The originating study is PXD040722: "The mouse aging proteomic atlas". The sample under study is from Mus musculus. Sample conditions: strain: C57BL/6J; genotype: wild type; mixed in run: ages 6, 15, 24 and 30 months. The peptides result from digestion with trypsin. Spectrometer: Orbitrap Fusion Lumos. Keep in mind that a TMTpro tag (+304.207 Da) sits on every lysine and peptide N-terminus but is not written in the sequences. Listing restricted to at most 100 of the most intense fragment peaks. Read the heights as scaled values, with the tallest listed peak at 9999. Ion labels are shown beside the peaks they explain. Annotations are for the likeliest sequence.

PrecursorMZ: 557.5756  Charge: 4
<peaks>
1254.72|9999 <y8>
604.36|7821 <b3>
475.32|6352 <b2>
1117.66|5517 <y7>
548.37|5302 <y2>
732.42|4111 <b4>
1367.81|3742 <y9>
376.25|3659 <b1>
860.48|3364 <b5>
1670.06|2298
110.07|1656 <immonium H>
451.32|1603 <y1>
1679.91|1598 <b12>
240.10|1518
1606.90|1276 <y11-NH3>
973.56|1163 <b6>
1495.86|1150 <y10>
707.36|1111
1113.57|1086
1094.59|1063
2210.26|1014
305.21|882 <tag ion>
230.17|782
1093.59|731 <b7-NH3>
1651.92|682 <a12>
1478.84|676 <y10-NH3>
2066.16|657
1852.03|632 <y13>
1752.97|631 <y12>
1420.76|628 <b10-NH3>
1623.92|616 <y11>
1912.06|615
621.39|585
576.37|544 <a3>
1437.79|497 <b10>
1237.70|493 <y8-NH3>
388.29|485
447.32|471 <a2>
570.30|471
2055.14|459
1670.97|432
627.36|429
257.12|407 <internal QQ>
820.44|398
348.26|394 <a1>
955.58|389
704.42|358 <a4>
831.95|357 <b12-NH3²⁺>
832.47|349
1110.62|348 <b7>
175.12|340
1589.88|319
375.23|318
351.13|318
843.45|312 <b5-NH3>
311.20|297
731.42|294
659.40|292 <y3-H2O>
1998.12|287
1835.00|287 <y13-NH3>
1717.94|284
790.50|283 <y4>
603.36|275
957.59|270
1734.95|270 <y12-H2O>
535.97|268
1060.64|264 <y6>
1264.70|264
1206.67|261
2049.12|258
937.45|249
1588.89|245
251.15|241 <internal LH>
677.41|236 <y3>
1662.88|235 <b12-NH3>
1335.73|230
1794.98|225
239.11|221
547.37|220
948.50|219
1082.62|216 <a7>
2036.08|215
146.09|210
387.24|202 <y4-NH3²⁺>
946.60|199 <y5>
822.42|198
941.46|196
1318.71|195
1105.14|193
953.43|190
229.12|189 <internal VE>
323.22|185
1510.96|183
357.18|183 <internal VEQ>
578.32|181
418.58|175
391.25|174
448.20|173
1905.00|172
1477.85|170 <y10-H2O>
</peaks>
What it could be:
  AVEQQLHGNRLEPK [very high]
Molecular formula: C85[13C]14H165N25[15N]4O28
Calculated monoisotopic mass: 2226.2730 Da
Backbone bonds with an ion: 13 of 13
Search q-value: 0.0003
From protein: Protein mono-ADP-ribosyltransferase PARP4 (Parp4, E9PYK3)
Residues: 1303-1316
Protein's organism: Mus musculus
Order taken from the database: none